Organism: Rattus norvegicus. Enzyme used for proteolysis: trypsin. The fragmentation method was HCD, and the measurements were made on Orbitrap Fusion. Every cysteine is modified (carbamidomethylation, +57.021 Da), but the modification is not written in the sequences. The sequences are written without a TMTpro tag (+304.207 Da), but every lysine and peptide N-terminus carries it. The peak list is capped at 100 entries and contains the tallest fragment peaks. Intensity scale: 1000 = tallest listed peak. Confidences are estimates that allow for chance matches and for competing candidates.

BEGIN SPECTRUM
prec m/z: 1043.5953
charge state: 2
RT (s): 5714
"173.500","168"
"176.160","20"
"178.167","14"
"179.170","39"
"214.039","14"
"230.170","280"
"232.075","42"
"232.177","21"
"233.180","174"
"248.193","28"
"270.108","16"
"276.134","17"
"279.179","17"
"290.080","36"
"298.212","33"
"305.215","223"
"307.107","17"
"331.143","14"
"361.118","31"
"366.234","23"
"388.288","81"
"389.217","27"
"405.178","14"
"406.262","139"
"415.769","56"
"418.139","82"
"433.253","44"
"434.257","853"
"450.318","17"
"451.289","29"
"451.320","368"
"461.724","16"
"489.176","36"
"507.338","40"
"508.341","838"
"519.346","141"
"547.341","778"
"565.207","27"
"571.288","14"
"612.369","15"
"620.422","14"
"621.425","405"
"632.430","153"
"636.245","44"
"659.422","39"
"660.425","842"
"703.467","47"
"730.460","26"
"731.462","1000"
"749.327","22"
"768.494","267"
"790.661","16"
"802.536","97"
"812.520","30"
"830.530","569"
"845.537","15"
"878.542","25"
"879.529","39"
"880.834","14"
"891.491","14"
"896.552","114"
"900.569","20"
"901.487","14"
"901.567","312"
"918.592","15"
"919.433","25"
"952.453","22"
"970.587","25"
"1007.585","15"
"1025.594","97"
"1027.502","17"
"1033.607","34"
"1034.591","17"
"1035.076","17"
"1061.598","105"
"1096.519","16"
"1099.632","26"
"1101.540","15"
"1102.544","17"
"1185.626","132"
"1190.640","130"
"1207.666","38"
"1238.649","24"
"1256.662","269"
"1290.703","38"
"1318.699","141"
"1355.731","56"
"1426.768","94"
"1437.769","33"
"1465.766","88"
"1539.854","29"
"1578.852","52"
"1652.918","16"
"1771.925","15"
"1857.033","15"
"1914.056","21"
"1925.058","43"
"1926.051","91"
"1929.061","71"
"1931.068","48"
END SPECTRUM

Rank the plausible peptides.
ELLAVACEQFLGK, 99%

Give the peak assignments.
* 451.320 = y_1 +K
* 508.341 = y_2 +G
* 621.425 = y_3 +L
* 768.494 = y_4 +F
* 896.552 = y_5 +Q
* 1025.594 = y_6 +E
* 1185.626 = y_7 +C
* 1256.662 = y_8 +A
* 1355.731 = y_9 +V
* 1426.768 = y_10 +A
* 1539.854 = y_11 +L
* 434.257 = b_1 +E
* 547.341 = b_2 +L
* 660.425 = b_3 +L
* 731.462 = b_4 +A
* 830.530 = b_5 +V
* 901.567 = b_6 +A
* 1061.598 = b_7 +C
* 1190.640 = b_8 +E
* 1318.699 = b_9 +Q
* 1465.766 = b_10 +F
* 1578.852 = b_11 +L
* 879.529 = y_5-NH3
* 1007.585 = y_6-H2O
* 1238.649 = y_8-H2O
* 812.520 = b_5-H2O
* 406.262 = a_1
* 519.346 = a_2
* 632.430 = a_3
* 703.467 = a_4
* 802.536 = a_5
* 1033.607 = a_7
* 1290.703 = a_9
* 1437.769 = a_10
* 1034.591 = p-H2O(2+)
* 1035.076 = p-NH3(2+)
* 232.075 = int(AC)
* 276.134 = int(QF)
* 290.080 = int(CE)
* 298.212 = int(LLA)
* 331.143 = int(VAC)
* 361.118 = int(ACE)
* 389.217 = int(QFL)
* 405.178 = int(EQF)
* 418.139 = int(CEQ)
* 489.176 = int(ACEQ)
* 565.207 = int(CEQF)
* 305.215 = intact tag

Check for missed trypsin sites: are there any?
None were missed.

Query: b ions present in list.
b1, b2, b3, b4, b5, b6, b7, b8, b9, b10 and b11.

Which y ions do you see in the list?
y1, y2, y3, y4, y5, y6, y7, y8, y9, y10 and y11.

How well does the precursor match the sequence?
Since the calculated m/z is 1043.5967, the error works out to -1.4 ppm.